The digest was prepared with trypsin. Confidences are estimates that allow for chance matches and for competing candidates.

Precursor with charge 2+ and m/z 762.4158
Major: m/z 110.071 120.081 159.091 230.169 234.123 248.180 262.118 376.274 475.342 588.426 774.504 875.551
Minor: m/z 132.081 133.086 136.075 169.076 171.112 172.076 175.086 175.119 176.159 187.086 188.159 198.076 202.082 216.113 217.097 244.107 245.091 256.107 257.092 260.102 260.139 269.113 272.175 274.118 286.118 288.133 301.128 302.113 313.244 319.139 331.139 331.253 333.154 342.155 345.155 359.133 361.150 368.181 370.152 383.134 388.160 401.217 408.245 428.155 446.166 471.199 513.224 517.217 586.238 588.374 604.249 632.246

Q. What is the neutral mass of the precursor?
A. With 1.00728 as the proton mass, (m/z − 1.00728) × 2 = 1522.817 Da.

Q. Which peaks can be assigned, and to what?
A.
mz,ion
376.27,y1
475.34,y2
588.43,y3
774.50,y4
875.55,y5
262.12,b2
319.14,b3
244.11,b2-H2O
245.09,b2-NH3
301.13,b3-H2O
302.11,b3-NH3
388.16,b4-H2O
446.17,b5-NH3
632.25,b6-NH3
234.12,a2
202.08,internal-GSG
260.14,internal-WT-CO
288.13,internal-WT
331.14,internal-SGW
345.16,internal-GWT
401.22,internal-TWL
120.08,immonium F
159.09,immonium W
230.17,cleaved tag

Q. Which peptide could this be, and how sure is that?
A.
- NFGSGWTWLVK[TMT6plex] - 99%

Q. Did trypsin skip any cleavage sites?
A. No site was missed.

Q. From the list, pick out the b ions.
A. b2 and b3.

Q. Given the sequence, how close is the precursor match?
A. The calculated m/z equals 762.4140; accordingly, the error equals +2.3 ppm.